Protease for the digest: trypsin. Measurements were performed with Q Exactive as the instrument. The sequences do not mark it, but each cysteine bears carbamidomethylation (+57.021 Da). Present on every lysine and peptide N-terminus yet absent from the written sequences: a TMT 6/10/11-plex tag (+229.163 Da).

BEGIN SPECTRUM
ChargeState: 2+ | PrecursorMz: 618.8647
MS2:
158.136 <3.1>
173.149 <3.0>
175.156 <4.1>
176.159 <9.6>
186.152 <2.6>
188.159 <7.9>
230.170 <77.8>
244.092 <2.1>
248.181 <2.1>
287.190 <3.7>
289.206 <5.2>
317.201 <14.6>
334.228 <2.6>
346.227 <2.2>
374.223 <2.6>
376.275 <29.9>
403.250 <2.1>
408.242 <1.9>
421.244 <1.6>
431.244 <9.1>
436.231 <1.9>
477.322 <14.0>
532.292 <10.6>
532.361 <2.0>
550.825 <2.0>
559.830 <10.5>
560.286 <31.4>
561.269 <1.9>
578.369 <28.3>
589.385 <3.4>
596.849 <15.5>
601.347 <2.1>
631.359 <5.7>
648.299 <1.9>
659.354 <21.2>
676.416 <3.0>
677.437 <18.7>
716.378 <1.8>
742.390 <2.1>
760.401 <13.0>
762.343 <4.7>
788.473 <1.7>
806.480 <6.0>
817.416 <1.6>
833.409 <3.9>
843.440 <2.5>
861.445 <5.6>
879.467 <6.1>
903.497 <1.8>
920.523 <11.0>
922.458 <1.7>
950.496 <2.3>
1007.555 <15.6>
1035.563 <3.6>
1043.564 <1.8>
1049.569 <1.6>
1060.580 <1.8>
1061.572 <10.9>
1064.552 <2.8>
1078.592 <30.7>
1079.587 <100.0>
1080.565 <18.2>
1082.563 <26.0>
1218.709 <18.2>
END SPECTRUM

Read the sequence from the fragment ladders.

The precursor has m/z 618.8647 and charge 2+, which gives a neutral mass of 1235.715 Da.

y series | from C-terminus | start H2O + H+ (19.018):
y1 376.275: +357.257 = K(+229.16)
y2 477.322: +101.047 = T
y3 578.369: +101.047 = T
y4 677.437: +99.068 = V
y5 806.480: +129.043 = E
y6 920.523: +114.043 = N
Difference between MH+ and the last y ion: 316.20 = S with the terminal +229.16

b-ion series, N-terminus onward, starting at 1.007 (a proton):
b1 317.201: +316.194 = S with the terminal +229.16
b2 431.244: +114.043 = N
b3 560.286: +129.042 = E
b4 659.354: +99.068 = V
b5 760.401: +101.047 = T
b6 861.445: +101.044 = T
Last b -> MH+ - H2O (whole peptide): 357.27 = K(+229.16)

The peptide assignment is SNEVTTK, for which the calculated mass is 1235.713 Da.

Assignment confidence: firm, 99%
Matched peaks:
376.275 y1
477.322 y2
578.369 y3
677.437 y4
806.480 y5
920.523 y6
317.201 b1
431.244 b2
560.286 b3
659.354 b4
760.401 b5
861.445 b6
788.473 y5-H2O
903.497 y6-NH3
742.390 b5-H2O
843.440 b6-H2O
289.206 a1
403.250 a2
532.292 a3
631.359 a4
230.170 tag ion